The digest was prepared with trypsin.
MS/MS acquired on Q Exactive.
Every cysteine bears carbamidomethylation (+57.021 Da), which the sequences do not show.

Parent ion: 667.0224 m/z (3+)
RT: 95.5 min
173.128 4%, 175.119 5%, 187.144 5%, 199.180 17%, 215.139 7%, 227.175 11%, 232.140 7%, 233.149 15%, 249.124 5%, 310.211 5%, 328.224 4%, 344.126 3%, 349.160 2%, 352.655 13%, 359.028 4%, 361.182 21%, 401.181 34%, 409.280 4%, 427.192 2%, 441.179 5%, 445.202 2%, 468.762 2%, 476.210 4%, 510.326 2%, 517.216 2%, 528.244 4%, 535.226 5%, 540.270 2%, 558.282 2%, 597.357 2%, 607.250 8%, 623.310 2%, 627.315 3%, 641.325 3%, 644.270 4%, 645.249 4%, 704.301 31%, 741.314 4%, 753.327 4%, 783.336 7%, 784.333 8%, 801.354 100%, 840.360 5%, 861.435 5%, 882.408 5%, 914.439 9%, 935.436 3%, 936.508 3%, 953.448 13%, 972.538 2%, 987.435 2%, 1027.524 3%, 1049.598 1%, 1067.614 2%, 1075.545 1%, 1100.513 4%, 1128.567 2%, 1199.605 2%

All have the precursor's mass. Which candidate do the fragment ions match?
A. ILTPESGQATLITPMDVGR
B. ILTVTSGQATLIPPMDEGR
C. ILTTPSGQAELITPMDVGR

Choose B, ILTVTSGQATLIPPMDEGR. b and y ion matches: 4 for A, 16 for B and 4 for C.

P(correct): 99%
Assigned peaks: 175.119 is y1 | 187.144 is internal LT-CO | 199.180 is a2 | 215.139 is internal LT | 227.175 is b2 | 232.140 is y2 | 310.211 is b3-H2O | 328.224 is b3 | 344.126 is internal PMD | 352.655 is y6^2+ | 361.182 is y3 | 401.181 is y7^2+ | 409.280 is b4-H2O | 441.179 is internal PPMD | 476.210 is y4 | 510.326 is b5-H2O | 597.357 is b6-H2O | 607.250 is y5 | 704.301 is y6 | 784.333 is y7-NH3 | 801.354 is y7 | 914.439 is y8 | 972.538 is b10 | 1027.524 is y9 | 1067.614 is b11-H2O | 1128.567 is y10 | 1199.605 is y11